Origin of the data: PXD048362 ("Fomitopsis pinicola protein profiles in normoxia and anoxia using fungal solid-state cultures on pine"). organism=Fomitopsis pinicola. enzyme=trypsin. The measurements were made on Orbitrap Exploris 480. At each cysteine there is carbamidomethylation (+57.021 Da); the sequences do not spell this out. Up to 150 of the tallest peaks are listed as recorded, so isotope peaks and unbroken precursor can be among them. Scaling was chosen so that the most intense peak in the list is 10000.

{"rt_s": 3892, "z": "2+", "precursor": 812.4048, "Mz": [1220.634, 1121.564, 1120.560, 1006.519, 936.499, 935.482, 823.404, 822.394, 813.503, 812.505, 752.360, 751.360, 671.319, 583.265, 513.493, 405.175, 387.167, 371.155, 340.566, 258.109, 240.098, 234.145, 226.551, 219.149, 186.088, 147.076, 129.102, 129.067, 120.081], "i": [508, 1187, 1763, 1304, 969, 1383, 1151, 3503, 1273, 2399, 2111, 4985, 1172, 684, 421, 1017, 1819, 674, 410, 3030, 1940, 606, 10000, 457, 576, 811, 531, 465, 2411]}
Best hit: EQFVNAIAPASDFSK (confident)
Modifications: none; Calculated mass: 1622.7940 Da; Error: +0.6 ppm; Explained intensity: 64%; Bonds covered: 9 of 14; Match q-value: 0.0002
Fragment matches:
234.145: y2
583.265: y5
751.360: y7
822.394: y8
935.482: y9
1006.519: y10
1120.560: y11
258.109: b2
405.175: b3
129.102: y1-H2O
240.098: b2-H2O
387.167: b3-H2O
671.319: b6-H2O
186.088: internal NA
371.155: internal PASD
120.081: F immonium
752.360: y7 13C
823.404: y8 13C
1121.564: y11 13C